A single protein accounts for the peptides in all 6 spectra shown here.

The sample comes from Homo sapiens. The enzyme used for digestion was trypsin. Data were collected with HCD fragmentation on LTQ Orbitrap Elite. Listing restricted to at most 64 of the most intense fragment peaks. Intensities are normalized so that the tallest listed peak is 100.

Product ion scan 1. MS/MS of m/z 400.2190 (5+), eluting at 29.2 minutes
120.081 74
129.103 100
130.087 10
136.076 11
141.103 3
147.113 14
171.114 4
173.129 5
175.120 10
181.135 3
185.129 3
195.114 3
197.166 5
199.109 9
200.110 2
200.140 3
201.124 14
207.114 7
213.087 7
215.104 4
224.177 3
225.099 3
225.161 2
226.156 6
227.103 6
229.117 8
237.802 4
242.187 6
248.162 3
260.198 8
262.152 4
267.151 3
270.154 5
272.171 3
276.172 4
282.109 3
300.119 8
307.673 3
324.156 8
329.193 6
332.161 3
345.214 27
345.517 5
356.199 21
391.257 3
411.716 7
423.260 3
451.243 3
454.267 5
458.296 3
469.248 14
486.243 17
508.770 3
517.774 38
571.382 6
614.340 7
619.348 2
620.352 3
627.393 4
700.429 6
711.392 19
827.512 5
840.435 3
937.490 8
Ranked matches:
1. KLPDSFFKPPEPKSHSR [very high, 99%]
Fragment annotation:
120.081 74 imm. F
129.103 100 ?
130.087 10 ?
136.076 11 ?
141.103 3 ?
147.113 14 ?
171.114 4 ?
173.129 5 ?
175.120 10 y1+
181.135 3 ?
185.129 3 ?
195.114 3 int(PP)
197.166 5 ?
199.109 9 int(PE-CO)
200.110 2 y3++
200.140 3 ?
201.124 14 ?
207.114 7 ?
213.087 7 int(PD)
215.104 4 ?
224.177 3 b2-H2O+
225.099 3 int(SH)
225.161 2 b2-NH3+
226.156 6 int(KP)
227.103 6 int(PE)
229.117 8 ?
237.802 4 y6+++
242.187 6 b2+
248.162 3 ?
260.198 8 ?
262.152 4 y2+
267.151 3 ?
270.154 5 ?
272.171 3 ?
276.172 4 int(FK)
282.109 3 int(PDS-H2O)
300.119 8 int(PDS)
307.673 3 y5++
324.156 8 int(PPE)
329.193 6 ?
332.161 3 ?
345.214 27 ?
345.517 5 y9+++
356.199 21 y6++
391.257 3 ?
411.716 7 y7-H2O++
423.260 3 ?
451.243 3 ?
454.267 5 b4+
458.296 3 ?
469.248 14 y8++
486.243 17 y4+
508.770 3 y9-H2O++
517.774 38 y9++
571.382 6 ?
614.340 7 y5+
619.348 2 ?
620.352 3 ?
627.393 4 ?
700.429 6 ?
711.392 19 y6+
827.512 5 ?
840.435 3 y7+
937.490 8 y8+

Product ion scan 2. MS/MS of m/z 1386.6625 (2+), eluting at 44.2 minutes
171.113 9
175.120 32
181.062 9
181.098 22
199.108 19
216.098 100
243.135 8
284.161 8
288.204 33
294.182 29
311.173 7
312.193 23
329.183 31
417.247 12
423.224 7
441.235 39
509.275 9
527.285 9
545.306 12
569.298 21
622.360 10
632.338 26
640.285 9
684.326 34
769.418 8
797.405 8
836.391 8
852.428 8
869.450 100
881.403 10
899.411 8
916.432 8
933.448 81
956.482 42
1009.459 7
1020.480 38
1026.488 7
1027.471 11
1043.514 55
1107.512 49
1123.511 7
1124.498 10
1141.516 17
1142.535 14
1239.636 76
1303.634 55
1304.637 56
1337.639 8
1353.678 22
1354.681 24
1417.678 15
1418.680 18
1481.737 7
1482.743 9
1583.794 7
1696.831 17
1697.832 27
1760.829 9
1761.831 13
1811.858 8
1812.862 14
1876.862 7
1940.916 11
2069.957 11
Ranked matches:
1. SQLPTLEQDGGTQNPVSSPGM(+15.99)SQELR [very high, 99%]
Fragment annotation:
171.113 9 ?
175.120 32 y1+
181.062 9 ?
181.098 22 ?
199.108 19 ?
216.098 100 b2+
243.135 8 ?
284.161 8 int(PVS)
288.204 33 y2+
294.182 29 int(LPT-H2O)
311.173 7 b3-H2O+
312.193 23 int(LPT)
329.183 31 b3+
417.247 12 y3+
423.224 7 ?
441.235 39 int(PTLE)
509.275 9 b5-H2O+
527.285 9 b5+
545.306 12 y4+
569.298 21 int(PTLEQ)
622.360 10 b6-H2O+
632.338 26 y5+
640.285 9 ?
684.326 34 int(PTLEQD)
769.418 8 b7+
797.405 8 ?
836.391 8 y7+
852.428 8 ?
869.450 100 y8-CH4SO+
881.403 10 ?
899.411 8 ?
916.432 8 ?
933.448 81 y8+
956.482 42 y9-CH4SO+
1009.459 7 ?
1020.480 38 y9+
1026.488 7 ?
1027.471 11 ?
1043.514 55 y10-CH4SO+
1107.512 49 y10+
1123.511 7 ?
1124.498 10 ?
1141.516 17 ?
1142.535 14 ?
1239.636 76 y12-CH4SO+
1303.634 55 y12+
1304.637 56 y12+ isotope
1337.639 8 b13-H2O+
1353.678 22 y13-CH4SO+
1354.681 24 y13-CH4SO+ isotope
1417.678 15 y13+
1418.680 18 y13+ isotope
1481.737 7 y14-CH4SO+
1482.743 9 y14-CH4SO+ isotope
1583.794 7 ?
1696.831 17 y17-CH4SO+
1697.832 27 y17-CH4SO+ isotope
1760.829 9 y17+
1761.831 13 y17+ isotope
1811.858 8 y18-CH4SO+
1812.862 14 y18-CH4SO+ isotope
1876.862 7 ?
1940.916 11 ?
2069.957 11 ?

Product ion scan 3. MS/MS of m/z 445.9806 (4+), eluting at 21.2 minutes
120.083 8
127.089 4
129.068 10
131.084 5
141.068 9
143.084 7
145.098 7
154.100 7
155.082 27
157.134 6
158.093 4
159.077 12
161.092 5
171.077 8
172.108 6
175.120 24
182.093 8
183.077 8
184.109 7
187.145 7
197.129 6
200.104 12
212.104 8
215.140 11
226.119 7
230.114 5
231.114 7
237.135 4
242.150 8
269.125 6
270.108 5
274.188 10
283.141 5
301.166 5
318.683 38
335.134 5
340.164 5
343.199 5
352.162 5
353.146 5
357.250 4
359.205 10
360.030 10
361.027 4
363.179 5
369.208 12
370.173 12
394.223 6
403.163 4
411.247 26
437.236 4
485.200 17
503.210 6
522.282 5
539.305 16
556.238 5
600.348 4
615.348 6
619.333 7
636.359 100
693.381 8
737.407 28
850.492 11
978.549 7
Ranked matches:
1. QASTDAGTAGALTPQHVR [very high, 99%]
Fragment annotation:
120.083 8 ?
127.089 4 ?
129.068 10 ?
131.084 5 ?
141.068 9 ?
143.084 7 ?
145.098 7 ?
154.100 7 ?
155.082 27 ?
157.134 6 ?
158.093 4 y1-NH3+
159.077 12 int(AS)
161.092 5 ?
171.077 8 ?
172.108 6 a2+
175.120 24 y1+
182.093 8 b2-H2O+
183.077 8 b2-NH3+
184.109 7 ?
187.145 7 int(LT-CO)
197.129 6 int(LT-H2O)
200.104 12 b2+
212.104 8 int(AGT-H2O)
215.140 11 int(LT)
226.119 7 int(PQ)
230.114 5 int(AGT)
231.114 7 ?
237.135 4 int(HV)
242.150 8 int(GAL)
269.125 6 b3-H2O+
270.108 5 b3-NH3+
274.188 10 y2+
283.141 5 ?
301.166 5 ?
318.683 38 y5++
335.134 5 ?
340.164 5 ?
343.199 5 int(GALT)
352.162 5 ?
353.146 5 ?
357.250 4 ?
359.205 10 ?
360.030 10 ?
361.027 4 ?
363.179 5 int(PQH)
369.208 12 y6++
370.173 12 b4-H2O+
394.223 6 y3-NH3+
403.163 4 ?
411.247 26 y3+
437.236 4 ?
485.200 17 b5-H2O+
503.210 6 b5+
522.282 5 y4-NH3+
539.305 16 y4+
556.238 5 b6-H2O+
600.348 4 ?
615.348 6 ?
619.333 7 y5-NH3+
636.359 100 y5+
693.381 8 ?
737.407 28 y6+
850.492 11 y7+
978.549 7 y9+

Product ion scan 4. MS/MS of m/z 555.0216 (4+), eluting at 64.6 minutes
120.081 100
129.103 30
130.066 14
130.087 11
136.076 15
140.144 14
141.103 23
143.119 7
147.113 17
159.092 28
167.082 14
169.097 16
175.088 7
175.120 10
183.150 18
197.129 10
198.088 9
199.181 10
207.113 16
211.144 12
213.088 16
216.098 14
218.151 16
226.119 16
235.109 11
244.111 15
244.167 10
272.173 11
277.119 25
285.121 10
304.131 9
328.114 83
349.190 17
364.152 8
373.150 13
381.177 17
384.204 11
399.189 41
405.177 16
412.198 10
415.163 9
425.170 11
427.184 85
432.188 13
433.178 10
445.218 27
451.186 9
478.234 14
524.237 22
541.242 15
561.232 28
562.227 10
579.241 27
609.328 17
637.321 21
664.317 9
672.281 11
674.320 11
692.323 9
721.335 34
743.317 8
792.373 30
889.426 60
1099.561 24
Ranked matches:
1. QSSFEIPDDVPLPAGWEMAK [very high, 99%]
Fragment annotation:
120.081 100 imm. F
129.103 30 y1-H2O+
130.066 14 ?
130.087 11 y1-NH3+
136.076 15 ?
140.144 14 ?
141.103 23 int(PA-CO)
143.119 7 ?
147.113 17 y1+
159.092 28 imm. W
167.082 14 ?
169.097 16 int(PA)
175.088 7 ?
175.120 10 ?
183.150 18 int(IP-CO)
197.129 10 int(VP)
198.088 9 b2-H2O+
199.181 10 ?
207.113 16 int(SF-CO)
211.144 12 int(IP)
213.088 16 int(PD)
216.098 14 b2+
218.151 16 y2+
226.119 16 int(PAG)
235.109 11 int(SF)
244.111 15 int(GW)
244.167 10 ?
272.173 11 ?
277.119 25 int(FE)
285.121 10 b3-H2O+
304.131 9 ?
328.114 83 int(PDD)
349.190 17 y3+
364.152 8 int(SFE)
373.150 13 int(GWE)
381.177 17 ?
384.204 11 ?
399.189 41 ?
405.177 16 ?
412.198 10 int(PAGW)
415.163 9 ?
425.170 11 ?
427.184 85 int(PDDV)
432.188 13 b4-H2O+
433.178 10 b4-NH3+
445.218 27 y8++
451.186 9 int(SSFE)
478.234 14 y4+
524.237 22 int(PDDVP)
541.242 15 int(PAGWE)
561.232 28 b5-H2O+
562.227 10 ?
579.241 27 b5+
609.328 17 ?
637.321 21 int(PDDVPL)
664.317 9 y5+
672.281 11 int(PAGWEM)
674.320 11 b6-H2O+
692.323 9 b6+
721.335 34 y6+
743.317 8 ?
792.373 30 y7+
889.426 60 y8+
1099.561 24 y10+

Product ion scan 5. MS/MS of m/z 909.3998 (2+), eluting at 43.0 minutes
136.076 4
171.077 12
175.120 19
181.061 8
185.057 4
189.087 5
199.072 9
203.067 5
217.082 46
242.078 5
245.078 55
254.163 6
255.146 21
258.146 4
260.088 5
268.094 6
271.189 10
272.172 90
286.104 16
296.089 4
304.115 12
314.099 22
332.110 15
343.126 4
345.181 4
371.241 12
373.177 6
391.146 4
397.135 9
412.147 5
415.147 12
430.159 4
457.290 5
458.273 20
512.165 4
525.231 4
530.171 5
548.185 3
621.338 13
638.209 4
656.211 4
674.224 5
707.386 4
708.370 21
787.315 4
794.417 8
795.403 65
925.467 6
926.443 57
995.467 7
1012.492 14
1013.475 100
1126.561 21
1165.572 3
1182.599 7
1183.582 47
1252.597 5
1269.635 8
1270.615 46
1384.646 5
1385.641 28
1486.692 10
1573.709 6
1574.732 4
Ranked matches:
1. DESTDSGLSMSSYSVPR [very high, 99%]
Fragment annotation:
136.076 4 imm. Y
171.077 12 int(ST-H2O)
175.120 19 y1+
181.061 8 ?
185.057 4 int(DS-H2O)
189.087 5 int(ST)
199.072 9 ?
203.067 5 int(DS)
217.082 46 a2+
242.078 5 int(DSG-H2O)
245.078 55 b2+
254.163 6 y2-H2O+
255.146 21 y2-NH3+
258.146 4 int(SGL)
260.088 5 int(DSG)
268.094 6 ?
271.189 10 ?
272.172 90 y2+
286.104 16 ?
296.089 4 ?
304.115 12 a3+
314.099 22 b3-H2O+
332.110 15 b3+
343.126 4 ?
345.181 4 int(SGLS)
371.241 12 y3+
373.177 6 ?
391.146 4 int(STDS)
397.135 9 ?
412.147 5 ?
415.147 12 b4-H2O+
430.159 4 ?
457.290 5 ?
458.273 20 y4+
512.165 4 ?
525.231 4 ?
530.171 5 b5-H2O+
548.185 3 b5+
621.338 13 y5+
638.209 4 ?
656.211 4 ?
674.224 5 b7-H2O+
707.386 4 ?
708.370 21 y6+
787.315 4 b8-H2O+
794.417 8 ?
795.403 65 y7+
925.467 6 ?
926.443 57 y8+
995.467 7 y9-H2O+
1012.492 14 ?
1013.475 100 y9+
1126.561 21 y10+
1165.572 3 y11-H2O+
1182.599 7 ?
1183.582 47 y11+
1252.597 5 y12-H2O+
1269.635 8 ?
1270.615 46 y12+
1384.646 5 ?
1385.641 28 y13+
1486.692 10 y14+
1573.709 6 y15+
1574.732 4 ?

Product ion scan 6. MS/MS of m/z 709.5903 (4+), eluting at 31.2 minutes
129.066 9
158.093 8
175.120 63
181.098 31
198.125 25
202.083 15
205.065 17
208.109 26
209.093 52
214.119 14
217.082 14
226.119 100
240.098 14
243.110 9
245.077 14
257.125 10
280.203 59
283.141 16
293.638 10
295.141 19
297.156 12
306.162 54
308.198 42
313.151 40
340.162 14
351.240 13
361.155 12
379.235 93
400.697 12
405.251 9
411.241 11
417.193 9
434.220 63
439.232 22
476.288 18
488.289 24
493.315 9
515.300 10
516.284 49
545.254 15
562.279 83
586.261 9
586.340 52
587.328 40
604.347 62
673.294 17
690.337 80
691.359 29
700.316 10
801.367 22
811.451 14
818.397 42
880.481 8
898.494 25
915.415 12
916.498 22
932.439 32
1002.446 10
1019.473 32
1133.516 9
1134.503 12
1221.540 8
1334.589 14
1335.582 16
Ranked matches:
1. QPPPLAPQSPQGGVM(+15.99)GGSNSNQQQQMR [very high, 99%]
Fragment annotation:
129.066 9 ?
158.093 8 y1-NH3+
175.120 63 y1+
181.098 31 ?
198.125 25 a2+
202.083 15 int(SN)
205.065 17 int(M(+15.99)G)
208.109 26 b2-H2O+
209.093 52 b2-NH3+
214.119 14 int(GGV)
217.082 14 ?
226.119 100 b2+
240.098 14 ?
243.110 9 int(NQ)
245.077 14 ?
257.125 10 int(QQ)
280.203 59 ?
283.141 16 int(PQG)
293.638 10 ?
295.141 19 int(PQS-H2O)
297.156 12 int(APQ)
306.162 54 y2+
308.198 42 int(PPL)
313.151 40 int(PQS)
340.162 14 int(PQGG)
351.240 13 ?
361.155 12 int(GGVM(+15.99))
379.235 93 int(PPLA)
400.697 12 ?
405.251 9 int(PPPL)
411.241 11 ?
417.193 9 y3-NH3+
434.220 63 y3+
439.232 22 int(PQGGV)
476.288 18 int(PPPLA)
488.289 24 ?
493.315 9 ?
515.300 10 b5-H2O+
516.284 49 b5-NH3+
545.254 15 y4-NH3+
562.279 83 y4+
586.261 9 ?
586.340 52 b6-H2O+
587.328 40 ?
604.347 62 b6+
673.294 17 ?
690.337 80 y5+
691.359 29 ?
700.316 10 ?
801.367 22 y6-NH3+
811.451 14 b8-H2O+
818.397 42 y6+
880.481 8 ?
898.494 25 ?
915.415 12 y7-NH3+
916.498 22 b9+
932.439 32 y7+
1002.446 10 y8-NH3+
1019.473 32 y8+
1133.516 9 y9+
1134.503 12 ?
1221.540 8 ?
1334.589 14 y12+
1335.582 16 y12+ isotope

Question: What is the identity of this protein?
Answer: Transcriptional coactivator YAP1 (YAP1, P46937).

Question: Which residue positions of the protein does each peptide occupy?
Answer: KLPDSFFKPPEPKSHSR (90-106), QASTDAGTAGALTPQHVR (107-124), QSSFEIPDDVPLPAGWEMAK (162-181), QPPPLAPQSPQGGVMGGSNSNQQQQMR (281-307), SQLPTLEQDGGTQNPVSSPGMSQELR (350-375), DESTDSGLSMSSYSVPR (395-411).

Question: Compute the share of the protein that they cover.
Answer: 125 out of 504 residues (25%).